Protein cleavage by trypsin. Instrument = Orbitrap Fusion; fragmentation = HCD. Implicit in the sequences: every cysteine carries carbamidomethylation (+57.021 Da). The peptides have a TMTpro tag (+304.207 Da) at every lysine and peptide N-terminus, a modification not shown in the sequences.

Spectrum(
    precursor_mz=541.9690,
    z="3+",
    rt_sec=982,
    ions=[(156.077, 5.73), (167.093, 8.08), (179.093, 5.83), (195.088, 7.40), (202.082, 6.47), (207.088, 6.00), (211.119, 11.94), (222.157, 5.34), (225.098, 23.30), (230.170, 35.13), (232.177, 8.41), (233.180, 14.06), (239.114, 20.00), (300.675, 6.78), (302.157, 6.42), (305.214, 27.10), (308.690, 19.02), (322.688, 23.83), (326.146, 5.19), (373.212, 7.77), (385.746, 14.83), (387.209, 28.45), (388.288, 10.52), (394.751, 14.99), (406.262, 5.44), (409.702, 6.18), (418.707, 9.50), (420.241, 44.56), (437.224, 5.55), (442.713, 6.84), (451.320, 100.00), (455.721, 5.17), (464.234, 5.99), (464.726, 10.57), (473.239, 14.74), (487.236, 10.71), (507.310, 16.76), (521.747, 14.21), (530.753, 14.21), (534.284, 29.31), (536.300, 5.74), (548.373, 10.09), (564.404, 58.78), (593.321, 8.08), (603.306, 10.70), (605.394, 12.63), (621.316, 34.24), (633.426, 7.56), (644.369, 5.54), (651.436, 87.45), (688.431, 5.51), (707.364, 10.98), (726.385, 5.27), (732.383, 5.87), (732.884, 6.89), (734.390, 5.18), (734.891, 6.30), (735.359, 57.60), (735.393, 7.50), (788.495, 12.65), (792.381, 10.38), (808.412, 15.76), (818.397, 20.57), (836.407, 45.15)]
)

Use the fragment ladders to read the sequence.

Neutral mass 1622.885 Da (precursor m/z 541.9690, 3+).

y ladder from the C-terminus, baseline water + proton = 19.018:
y1 451.320: +432.302 = K(+304.21)
y2 564.404: +113.084 = L/I
y3 651.436: +87.032 = S
y4 788.495: +137.059 = H
Intact peptide (MH+) less the final y ion: 835.40 = an unassigned stretch

The b series is read from the N-terminus and starts from a proton (1.007):
b1 420.241: +419.234 = D with the terminal +304.21
b2 534.284: +114.043 = N
b3 621.316: +87.032 = S
b4 735.359: +114.043 = N
b5 836.407: +101.048 = T

This spectrum was matched to DNSNTHSLK, which has a computed mass of 1622.887 Da. The mass differences alone cannot distinguish L from I.

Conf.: 99%
Assignments: y1 451.32 | y2 564.40 | y3 651.44 | y4 788.50 | y4^2 394.75 | b1 420.24 | b2 534.28 | b3 621.32 | b4 735.36 | b5 836.41 | b6^2 487.24 | b7^2 530.75 | y3-H2O 633.43 | y4-H2O^2 385.75 | b3-H2O 603.31 | b5-H2O 818.40 | b7-H2O^2 521.75 | a3 593.32 | a4 707.36 | a5 808.41 | internal NS 202.08 | internal HS-H2O 207.09 | internal TH-CO 211.12 | internal HS 225.10 | internal TH 239.11 | internal THS 326.15 | cleaved tag 305.21